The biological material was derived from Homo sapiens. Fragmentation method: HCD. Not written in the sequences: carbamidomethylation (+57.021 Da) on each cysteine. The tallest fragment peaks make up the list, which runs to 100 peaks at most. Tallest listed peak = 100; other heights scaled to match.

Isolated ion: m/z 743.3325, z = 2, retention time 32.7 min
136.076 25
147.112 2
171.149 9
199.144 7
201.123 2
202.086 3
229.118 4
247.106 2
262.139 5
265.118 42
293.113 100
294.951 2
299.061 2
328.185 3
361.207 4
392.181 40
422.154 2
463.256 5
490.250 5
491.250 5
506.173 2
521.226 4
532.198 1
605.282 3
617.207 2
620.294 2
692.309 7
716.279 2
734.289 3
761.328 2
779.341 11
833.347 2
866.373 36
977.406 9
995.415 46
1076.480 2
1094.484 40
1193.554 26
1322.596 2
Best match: YEVVESSSDEVDK (confidence 99%)
Monoisotopic mass: 1484.6518 Da; Neutral mass: 1484.650 Da; Stretches of unproven order: none
Peaks accounted for: y1 at 147.112, y2 at 262.139, y3 at 361.207, y4 at 490.250, y5 at 605.282, y6 at 692.309, y7 at 779.341, y8 at 866.373, y9 at 995.415, y10 at 1094.484, y11 at 1193.554, y12 at 1322.596, b2 at 293.113, b3 at 392.181, b4 at 491.250, b5 at 620.294, y7-H2O at 761.328, y9-H2O at 977.406, y10-H2O at 1076.480, a2 at 265.118, a4 at 463.256, VV-CO internal at 171.149, VV internal at 199.144, EV-CO internal at 201.123, EV internal at 229.118, EVV internal at 328.185, imm(Y) at 136.076